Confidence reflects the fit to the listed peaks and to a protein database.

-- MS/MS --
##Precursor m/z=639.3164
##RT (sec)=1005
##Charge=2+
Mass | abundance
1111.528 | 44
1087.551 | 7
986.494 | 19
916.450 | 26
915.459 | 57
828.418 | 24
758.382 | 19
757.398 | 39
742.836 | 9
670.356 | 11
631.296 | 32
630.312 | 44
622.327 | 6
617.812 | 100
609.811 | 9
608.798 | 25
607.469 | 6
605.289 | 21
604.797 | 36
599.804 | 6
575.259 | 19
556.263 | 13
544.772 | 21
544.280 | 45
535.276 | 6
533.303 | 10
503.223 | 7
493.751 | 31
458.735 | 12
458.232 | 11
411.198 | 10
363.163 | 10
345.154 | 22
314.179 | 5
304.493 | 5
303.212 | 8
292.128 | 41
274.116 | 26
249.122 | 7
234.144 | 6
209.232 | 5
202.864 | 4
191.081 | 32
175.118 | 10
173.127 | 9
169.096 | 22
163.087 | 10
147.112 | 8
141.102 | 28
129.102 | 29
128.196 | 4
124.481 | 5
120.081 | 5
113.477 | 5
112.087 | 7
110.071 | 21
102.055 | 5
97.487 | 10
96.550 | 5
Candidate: [Carbamyl]-FTASASHTERK, probability 99%
Modified residues: carbamylation on the N-terminus
Elemental formula: C53H84N18O19
Share of listed intensity explained: 51%
Precursor neutral mass: 1276.618 Da
Order not fixed by the main ion series: T8-E9
Identified fragments: 102.055 immonium E | 110.071 immonium H | 112.087 immonium R-NH3 | 120.081 immonium F | 129.102 y1-H2O | 147.112 y1 | 163.087 a1 | 191.081 b1 | 274.116 b2-H2O | 292.128 b2 | 303.212 y2 | 345.154 b3-H2O | 363.163 b3 | 458.232 y8^2+ | 458.735 y8^2+ iso1 | 493.751 y9^2+ | 503.223 b5-H2O | 533.303 y4 | 535.276 y10-H2O^2+ | 544.280 y10^2+ | 630.312 parent-H2O^2+ | 670.356 y5 | 757.398 y6 | 828.418 y7 | 915.459 y8 | 986.494 y9 | 1087.551 y10

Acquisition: The specimen is from Homo sapiens. Recorded for this sample: strain: U2OS; treatment: untreated; time: 0 h; extract: His10-SUMO-2 conjugate purification (denaturing). Enzyme used for proteolysis: trypsin. The fragments were produced by HCD.